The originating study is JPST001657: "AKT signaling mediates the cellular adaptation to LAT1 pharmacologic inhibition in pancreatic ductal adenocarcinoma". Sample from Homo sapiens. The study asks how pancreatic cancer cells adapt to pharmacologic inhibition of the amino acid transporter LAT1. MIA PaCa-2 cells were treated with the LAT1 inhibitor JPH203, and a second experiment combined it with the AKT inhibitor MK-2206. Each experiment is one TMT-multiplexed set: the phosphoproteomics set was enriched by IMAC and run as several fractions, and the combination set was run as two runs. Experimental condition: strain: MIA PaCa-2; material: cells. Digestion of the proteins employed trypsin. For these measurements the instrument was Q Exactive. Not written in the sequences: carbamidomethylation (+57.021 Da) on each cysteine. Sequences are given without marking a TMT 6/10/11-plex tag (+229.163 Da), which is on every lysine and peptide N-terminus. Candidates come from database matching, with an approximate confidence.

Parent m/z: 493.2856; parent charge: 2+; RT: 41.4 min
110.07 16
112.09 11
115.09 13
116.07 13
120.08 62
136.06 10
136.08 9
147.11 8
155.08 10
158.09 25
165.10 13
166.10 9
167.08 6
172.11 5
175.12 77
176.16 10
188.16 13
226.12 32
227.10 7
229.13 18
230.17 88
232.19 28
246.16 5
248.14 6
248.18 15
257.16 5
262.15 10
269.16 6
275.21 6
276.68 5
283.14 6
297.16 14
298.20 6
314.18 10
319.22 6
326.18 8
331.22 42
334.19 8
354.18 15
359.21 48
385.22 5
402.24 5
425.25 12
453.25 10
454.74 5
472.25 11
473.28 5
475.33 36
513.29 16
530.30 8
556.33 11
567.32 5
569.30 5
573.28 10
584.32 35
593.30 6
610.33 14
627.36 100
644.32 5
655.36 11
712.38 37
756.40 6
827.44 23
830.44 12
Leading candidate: EPGAAGVR - 0.99
Modifications: only the fixed ones
Chemical formula: C39[13C]4H73N12[15N]O13
Calculated monoisotopic mass: 984.5555 Da
Mass error: +1.1 ppm
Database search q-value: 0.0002
Protein: Nucleolar complex protein 4 homolog (NOC4L, Q9BVI4)
Protein's organism: Homo sapiens
Peak annotations: 112.09 = Imm-R-NH3; 155.08 = int. PG; 158.09 = y1-NH3; 175.12 = y1; 226.12 = int. PGA; 230.17 = tag ion; 257.16 = y2-NH3; 297.16 = int. PGAA; 314.18 = y7++; 331.22 = a1; 354.18 = int. PGAAG; 359.21 = b1; 385.22 = y4-NH3; 402.24 = y4; 453.25 = int. PGAAGV; 473.28 = y5; 513.29 = b3; 530.30 = y6; 556.33 = a4; 584.32 = b4; 610.33 = y7-NH3; 627.36 = y7; 655.36 = b5; 712.38 = b6